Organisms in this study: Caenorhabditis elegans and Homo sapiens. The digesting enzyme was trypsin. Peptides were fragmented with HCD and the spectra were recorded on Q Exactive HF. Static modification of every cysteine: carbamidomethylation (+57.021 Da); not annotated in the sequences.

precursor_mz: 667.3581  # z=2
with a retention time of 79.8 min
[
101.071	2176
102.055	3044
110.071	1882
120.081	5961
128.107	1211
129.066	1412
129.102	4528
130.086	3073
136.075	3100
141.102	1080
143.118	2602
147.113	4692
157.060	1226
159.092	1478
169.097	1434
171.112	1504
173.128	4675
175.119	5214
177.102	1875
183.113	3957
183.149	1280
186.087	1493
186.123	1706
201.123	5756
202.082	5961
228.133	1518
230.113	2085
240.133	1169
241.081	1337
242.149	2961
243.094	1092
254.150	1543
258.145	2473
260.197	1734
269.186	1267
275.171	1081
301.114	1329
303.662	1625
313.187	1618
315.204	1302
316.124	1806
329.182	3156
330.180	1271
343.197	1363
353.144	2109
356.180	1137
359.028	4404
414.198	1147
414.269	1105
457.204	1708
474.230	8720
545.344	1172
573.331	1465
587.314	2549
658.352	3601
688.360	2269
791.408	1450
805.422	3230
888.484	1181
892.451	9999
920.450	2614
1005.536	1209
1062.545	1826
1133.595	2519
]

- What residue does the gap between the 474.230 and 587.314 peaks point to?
  Gap 113.084: leucine or isoleucine (L/I), residue mass 113.084.

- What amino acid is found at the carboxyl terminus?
  R = arginine.

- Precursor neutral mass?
  1332.702 Da, i.e. (m/z − 1.00728) × 2.

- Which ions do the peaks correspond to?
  {"101.071": "internal AG-28", "120.081": "imm. F", "129.066": "internal AG", "143.118": "internal GI-28", "171.112": "internal GI", "173.128": "a2", "175.119": "y1", "183.113": "b2-18", "201.123": "b2", "230.113": "internal TAG", "240.133": "internal GIS-18", "242.149": "internal AGI", "254.150": "b3-18", "258.145": "internal GIS", "329.182": "b4", "343.197": "internal TAGI", "457.204": "y4-17", "474.230": "y4", "587.314": "y5", "658.352": "y6", "805.422": "y7", "892.451": "y8", "1005.536": "y9", "1133.595": "y11"}

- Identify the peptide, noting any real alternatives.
  VTAGISFAIPSDR [confident]
Probable second peptide in the scan: SNNVEMDWVLK/2 at m/z 667.82, with y1 147.113, b2 202.082, y2 260.197, b3 316.124, y4 545.344, y6 791.408, y7 920.450